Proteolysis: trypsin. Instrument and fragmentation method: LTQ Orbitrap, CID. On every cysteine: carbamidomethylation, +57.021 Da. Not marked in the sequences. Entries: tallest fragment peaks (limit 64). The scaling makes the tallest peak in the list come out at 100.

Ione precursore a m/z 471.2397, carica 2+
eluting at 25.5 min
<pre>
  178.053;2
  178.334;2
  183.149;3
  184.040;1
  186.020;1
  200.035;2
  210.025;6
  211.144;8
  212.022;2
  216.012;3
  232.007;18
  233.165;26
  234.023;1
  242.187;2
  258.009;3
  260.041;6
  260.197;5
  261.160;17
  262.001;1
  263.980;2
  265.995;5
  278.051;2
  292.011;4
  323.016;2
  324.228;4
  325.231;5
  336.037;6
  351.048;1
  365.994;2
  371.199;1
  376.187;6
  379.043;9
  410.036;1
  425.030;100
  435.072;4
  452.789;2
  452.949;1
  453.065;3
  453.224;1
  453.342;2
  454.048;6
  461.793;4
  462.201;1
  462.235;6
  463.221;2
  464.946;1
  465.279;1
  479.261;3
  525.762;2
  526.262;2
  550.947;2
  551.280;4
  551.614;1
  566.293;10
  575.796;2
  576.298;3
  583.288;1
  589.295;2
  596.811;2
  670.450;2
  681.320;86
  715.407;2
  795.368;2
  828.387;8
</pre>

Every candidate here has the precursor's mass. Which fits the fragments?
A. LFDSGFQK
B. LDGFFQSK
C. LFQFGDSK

LFDSGFQK, listed as A. Compare the matched b and y ions: 8 for A, 2 for B and 4 for C.

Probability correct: 98%
Assigned peaks:
a2: 233.17
b2: 261.16
b3: 376.19
prec-H2O 2+: 462.24
b4: 463.22
y4: 479.26
y5: 566.29
y6: 681.32
b7: 795.37
y7: 828.39